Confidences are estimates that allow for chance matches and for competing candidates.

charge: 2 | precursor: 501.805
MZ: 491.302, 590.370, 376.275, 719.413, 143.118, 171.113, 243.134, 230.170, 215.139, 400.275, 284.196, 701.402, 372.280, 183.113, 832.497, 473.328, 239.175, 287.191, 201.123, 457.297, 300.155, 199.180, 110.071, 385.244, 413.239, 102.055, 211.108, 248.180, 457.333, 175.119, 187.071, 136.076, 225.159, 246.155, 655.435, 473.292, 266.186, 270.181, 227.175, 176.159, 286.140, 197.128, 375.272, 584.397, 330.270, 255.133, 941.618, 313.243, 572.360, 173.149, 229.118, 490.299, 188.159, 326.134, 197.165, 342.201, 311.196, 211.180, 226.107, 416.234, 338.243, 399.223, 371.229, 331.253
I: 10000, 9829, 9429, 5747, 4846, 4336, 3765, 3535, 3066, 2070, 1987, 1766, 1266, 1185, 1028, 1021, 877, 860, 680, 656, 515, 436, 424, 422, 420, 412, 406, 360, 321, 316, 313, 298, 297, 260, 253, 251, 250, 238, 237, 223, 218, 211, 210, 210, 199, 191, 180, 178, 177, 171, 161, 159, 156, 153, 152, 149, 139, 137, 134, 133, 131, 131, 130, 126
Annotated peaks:
- 376.275: y1+ +K(tmt)
- 491.302: y2+ +D
- 590.370: y3+ +V
- 719.413: y4+ +E
- 832.497: y5+ +L
- 473.292: y6++ +L
- 171.113: b2+ +GL
- 284.196: b3+ +L
- 413.239: b4+ +E
- 572.360: y3-H2O+
- 701.402: y4-H2O+
- 266.186: b3-H2O+
- 143.118: a2+
- 385.244: a4+
- 199.180: int(LL-CO)
- 201.123: int(EV-CO)
- 211.108: int(EV-H2O)
- 215.139: int(LE-CO)
- 227.175: int(LL)
- 229.118: int(EV)
- 243.134: int(LE)
- 342.201: int(LEV)
- 102.055: imm(E)
- 230.170: intact tag
Potential peptides:
#1 GLLEVDK(tmt) | 99%
Formula: C42[13C]4H80N9[15N]O14
Monoisotopic mass: 1001.5960 Da
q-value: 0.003
Observed mass: 1001.595 Da

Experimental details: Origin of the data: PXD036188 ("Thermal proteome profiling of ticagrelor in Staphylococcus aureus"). This one is from Staphylococcus aureus. Digestion enzyme: trypsin. Data were collected on Q Exactive.